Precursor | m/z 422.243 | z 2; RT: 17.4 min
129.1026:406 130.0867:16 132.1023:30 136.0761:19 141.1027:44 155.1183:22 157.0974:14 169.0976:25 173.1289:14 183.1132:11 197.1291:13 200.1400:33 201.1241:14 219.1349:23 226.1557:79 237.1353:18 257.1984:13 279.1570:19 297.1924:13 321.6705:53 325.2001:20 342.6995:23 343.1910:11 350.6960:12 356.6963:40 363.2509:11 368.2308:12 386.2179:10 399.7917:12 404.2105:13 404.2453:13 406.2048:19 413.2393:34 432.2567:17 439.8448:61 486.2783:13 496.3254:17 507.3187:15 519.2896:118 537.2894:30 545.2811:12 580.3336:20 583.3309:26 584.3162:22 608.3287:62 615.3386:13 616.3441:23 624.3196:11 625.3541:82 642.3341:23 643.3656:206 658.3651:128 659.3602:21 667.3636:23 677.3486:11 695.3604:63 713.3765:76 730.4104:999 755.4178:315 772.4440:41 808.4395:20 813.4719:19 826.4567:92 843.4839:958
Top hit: APRSGRSL (confidence 99%)
Elemental formula: C34H62N14O11
Share of listed intensity explained: 43%
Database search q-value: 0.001
Source protein: tRNA endonuclease ANKZF1 (ANKZF1, Q9H8Y5)
Position in protein: 298-305
Precursor neutral mass: 842.471 Da
Stretches of unproven order: G5-R6
Fragment annotation: 132.1023 y1 +L | 219.1349 y2 +S | 432.2567 y4 +GR | 519.2896 y5 +S | 772.4440 y7 +PR | 169.0976 b2 +AP | 325.2001 b3 +R | 625.3541 b6 +SGR | 356.6963 b7^2+ +S | 201.1241 y2-18 | 658.3651 y6-17 | 755.4178 y7-17 | 608.3287 b6-17 | 695.3604 b7-17 | 141.1027 a2 | 413.2393 precursor-18^2+ | 843.4839 precursor

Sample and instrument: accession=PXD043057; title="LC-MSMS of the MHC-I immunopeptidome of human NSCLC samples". The sample is from Homo sapiens. Sample conditions: material: lung tumor tissue; clinical group: non-small cell lung carcinoma; extract: MHC class I immunoprecipitation (W6/32), eluted peptides. No protease was added before measurement. Run on orbitrap.